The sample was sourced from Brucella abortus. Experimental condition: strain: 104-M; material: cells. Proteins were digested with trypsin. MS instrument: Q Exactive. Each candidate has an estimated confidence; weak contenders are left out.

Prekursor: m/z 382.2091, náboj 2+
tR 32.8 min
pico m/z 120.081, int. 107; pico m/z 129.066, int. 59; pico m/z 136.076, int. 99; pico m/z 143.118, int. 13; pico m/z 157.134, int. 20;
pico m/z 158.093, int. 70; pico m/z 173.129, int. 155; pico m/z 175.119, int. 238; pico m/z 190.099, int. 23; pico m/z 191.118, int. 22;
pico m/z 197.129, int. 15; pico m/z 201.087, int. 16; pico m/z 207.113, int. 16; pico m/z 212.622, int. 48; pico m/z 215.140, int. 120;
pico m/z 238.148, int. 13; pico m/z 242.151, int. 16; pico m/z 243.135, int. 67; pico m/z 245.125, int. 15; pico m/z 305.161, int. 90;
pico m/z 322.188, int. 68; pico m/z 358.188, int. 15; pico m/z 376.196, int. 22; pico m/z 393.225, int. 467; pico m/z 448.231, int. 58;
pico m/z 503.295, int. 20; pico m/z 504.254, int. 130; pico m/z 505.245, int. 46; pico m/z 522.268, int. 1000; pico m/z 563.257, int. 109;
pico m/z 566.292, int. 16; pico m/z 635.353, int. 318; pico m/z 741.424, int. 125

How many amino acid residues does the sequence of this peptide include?
The peptide is 7 residues long.

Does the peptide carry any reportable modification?
Negative.

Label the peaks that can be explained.
120.081: imm. F, 129.066: b_2, 158.093: y_1-NH3, 175.119: y_1, 201.087: int(EA), 215.140: int(IE-CO), 242.151: b_3, 243.135: int(IE), 305.161: y_2-NH3, 322.188: y_2, 376.196: y_3-NH3, 393.225: y_3, 504.254: y_4-H2O, 505.245: y_4-NH3, 522.268: y_4, 635.353: y_5

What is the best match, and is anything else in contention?
  GAIEAFR 99%

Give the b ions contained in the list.
b2 and b3.

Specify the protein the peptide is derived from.
aspartate transaminase (BruAb1_0922, Q57DJ8), residues 273 to 279.

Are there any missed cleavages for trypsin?
Zero.